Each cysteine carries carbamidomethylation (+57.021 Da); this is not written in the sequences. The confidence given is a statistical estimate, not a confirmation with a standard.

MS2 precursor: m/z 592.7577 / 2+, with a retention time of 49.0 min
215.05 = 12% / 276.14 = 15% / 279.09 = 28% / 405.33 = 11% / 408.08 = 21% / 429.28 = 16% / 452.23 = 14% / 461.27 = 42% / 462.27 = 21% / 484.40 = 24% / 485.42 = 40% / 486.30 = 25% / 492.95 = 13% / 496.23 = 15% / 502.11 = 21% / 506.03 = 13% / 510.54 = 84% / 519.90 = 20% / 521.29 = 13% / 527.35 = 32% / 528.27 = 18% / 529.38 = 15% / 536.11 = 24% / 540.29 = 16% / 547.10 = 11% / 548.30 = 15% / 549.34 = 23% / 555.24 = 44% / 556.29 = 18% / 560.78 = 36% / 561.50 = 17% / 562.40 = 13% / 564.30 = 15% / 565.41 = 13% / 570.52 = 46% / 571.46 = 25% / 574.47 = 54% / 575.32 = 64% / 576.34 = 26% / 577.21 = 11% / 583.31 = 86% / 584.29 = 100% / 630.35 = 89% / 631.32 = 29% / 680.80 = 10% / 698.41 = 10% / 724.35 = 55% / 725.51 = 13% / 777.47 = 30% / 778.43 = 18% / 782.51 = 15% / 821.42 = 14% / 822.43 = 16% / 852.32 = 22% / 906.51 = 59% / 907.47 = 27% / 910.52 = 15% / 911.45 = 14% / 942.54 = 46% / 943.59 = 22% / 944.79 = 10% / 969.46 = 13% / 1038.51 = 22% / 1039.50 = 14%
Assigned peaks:
276.14  y2
405.33  y3
630.35  y5
777.47  y6
906.51  y7
527.35  y8^2+
279.09  b2
408.08  b3
555.24  b4
583.31  precursor-H2O^2+
556.29  b4 M+1
631.32  y5 M+1
778.43  y6 M+1
907.47  y7 M+1
Proposed sequence: MM(+15.99)EFPQETR
ID confidence: leaning
Alternative assignments: M(+15.99)MEFPQETR [doubtful]
Localization is not certain.
Protein: Nucleotidyltransferase-like domain-containing protein (HNR31_003364, A0A7W0BZ98) | Protein's organism: Thermaerobacillus caldiproteolyticus

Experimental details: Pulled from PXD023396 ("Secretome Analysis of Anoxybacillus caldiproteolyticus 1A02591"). Species of origin: Thermaerobacillus caldiproteolyticus. Sample details: strain: 1A02591; material: culture supernatant (secretome); medium: casein medium (0.3% casein, 0.2% yeast extract, artificial seawater, pH 7.5); time: 12 h growth at 55°C; extract: TCA/acetone precipitated proteins, trypsin digest; genome: JAEILW000000000. Protein digestion was performed with trypsin. Which instrument and fragmentation? LTQ Orbitrap Elite and CID. Expect fragment mass errors of up to 0.5 m/z.